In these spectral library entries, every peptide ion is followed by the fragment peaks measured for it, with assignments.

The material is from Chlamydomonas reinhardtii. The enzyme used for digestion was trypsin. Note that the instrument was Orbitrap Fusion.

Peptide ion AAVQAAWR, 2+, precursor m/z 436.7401
111.874  50 / 115.087  213 "a2" / 136.075  125 / 143.081  160 "b2" / 149.023  98 / 162.072  81 / 173.128  126 / 173.485  224 / 175.119  293 "y1" / 201.102  192
214.086  81 / 228.134  103 "internal-VQ" / 235.423  94 / 238.163  77 / 239.101  106 / 241.252  97 / 251.148  93 / 285.548  91 / 291.520  96 / 307.164  168
317.245  84 / 323.485  86 / 339.194  96 / 344.171  157 "y2-17" / 361.760  81 / 370.521  91 / 378.398  79 / 380.704  83 / 392.318  107 / 425.141  78
432.235  375 "y3" / 432.873  79 / 440.305  90 / 448.678  86 / 450.222  98 / 456.608  86 / 461.708  92 / 486.937  93 / 500.786  93 / 503.201  90
503.272  999 "y4" / 511.598  92 / 515.185  83 / 522.630  96 / 547.586  93 / 560.930  85 / 566.320  91 / 575.772  101 / 578.380  107 / 588.519  105
598.836  87 / 613.320  92 / 614.305  318 "y5-17" / 631.331  862 "y5" / 641.365  86 / 660.262  83 / 693.067  95 / 717.104  87 / 730.399  424 "y6" / 753.317  87
754.132  87 / 780.258  88 / 799.483  92 / 830.732  87
Match confidence: 99%

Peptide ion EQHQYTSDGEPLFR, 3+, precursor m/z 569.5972
136.076  244 "imm Y" / 150.784  89 / 152.056  96 / 155.081  63 / 159.092  146 / 173.092  161 / 173.474  86 / 175.119  148 "y1" / 187.071  106 "internal-GE" / 201.087  168
203.066  74 "internal-SD" / 230.128  87 / 249.159  206 / 260.087  85 "internal-SDG" / 266.124  105 "internal-QH" / 266.665  631 "y4^2+" / 283.929  62 / 312.132  78 / 322.187  97 "y2" / 328.371  63
335.776  63 / 362.656  69 / 363.880  64 / 364.149  159 / 365.360  68 / 373.208  169 / 435.271  151 "y3" / 444.854  63 / 451.658  66 / 482.275  68
505.215  151 "b4-18" / 515.296  66 "y4-17" / 523.225  109 "b4" / 532.323  999 "y4" / 555.615  80 / 576.291  112 / 615.790  331 / 616.990  70 / 668.277  122 "b5-18" / 675.360  64
686.289  134 "b5" / 700.380  63 "y6-18" / 709.442  64 / 718.388  213 "y6" / 751.316  96 / 753.864  211 / 769.329  64 "b6-18" / 787.337  74 "b6" / 833.414  105 "y7" / 909.020  68
920.446  130 "y8" / 959.617  65 / 973.459  136 / 1007.497  62 / 1044.504  68 / 1091.291  65 / 1127.756  65 / 1140.133  66 / 1258.079  70 / 1286.956  67
1330.643  62 / 1695.811  67 / 1712.100  66 / 1715.307  69
Match confidence: 99%

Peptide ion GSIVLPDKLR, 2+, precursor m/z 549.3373
120.081  198 / 136.076  78 / 147.112  100 / 150.767  64 / 150.772  80 / 150.785  212 / 150.790  103 / 150.794  87 / 150.798  66 / 155.081  63
173.092  82 / 175.119  142 "y1" / 182.348  73 / 199.180  85 / 221.396  76 / 239.345  68 / 240.134  520 "b3-18" / 255.194  65 / 258.144  100 "b3" / 267.225  65
272.171  65 / 295.111  64 / 311.927  65 / 329.218  73 "a4" / 357.213  212 "b4" / 371.234  78 "y6^2+" / 376.519  67 / 384.110  65 / 416.297  211 "y3" / 420.768  105 "y7^2+"
425.467  64 / 452.285  77 "b5-18" / 477.309  123 "y8^2+" / 526.354  67 / 531.324  67 "y4" / 547.297  118 / 561.844  69 / 586.263  68 / 607.505  66 / 628.378  999 "y5"
635.352  65 / 655.756  72 / 659.893  66 / 670.674  66 / 711.004  66 / 712.869  75 / 741.462  547 "y6" / 750.375  121 / 757.386  66 / 773.683  65
808.624  68 / 809.498  74 / 821.369  64 / 837.684  63 / 840.530  391 "y7" / 870.468  69 / 879.938  65 / 882.084  68 / 886.869  63 / 904.652  73
916.128  66 / 977.849  64 / 1005.999  77 / 1064.615  63
Match confidence: 99%